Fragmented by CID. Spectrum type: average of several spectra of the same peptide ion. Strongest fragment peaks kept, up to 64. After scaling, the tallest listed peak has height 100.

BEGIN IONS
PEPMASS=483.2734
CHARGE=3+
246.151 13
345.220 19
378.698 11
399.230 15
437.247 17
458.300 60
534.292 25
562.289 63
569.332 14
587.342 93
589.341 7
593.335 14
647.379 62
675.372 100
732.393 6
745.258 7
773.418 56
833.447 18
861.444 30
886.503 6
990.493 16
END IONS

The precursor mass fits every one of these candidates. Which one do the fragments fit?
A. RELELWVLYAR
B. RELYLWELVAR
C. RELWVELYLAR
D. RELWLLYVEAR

The answer is B, RELYLWELVAR. Ion matches (b and y): 2 for A, 11 for B, 2 for C and 2 for D.

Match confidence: secure
Assigned peaks: {"246.151": "y2", "345.220": "y3", "378.698": "y6-NH3++", "399.230": "b3", "458.300": "y4", "534.292": "a4", "562.289": "b4", "569.332": "y5-H2O", "587.342": "y5", "647.379": "a5", "675.372": "b5", "773.418": "y6", "833.447": "a6", "861.444": "b6", "886.503": "y7", "990.493": "b7"}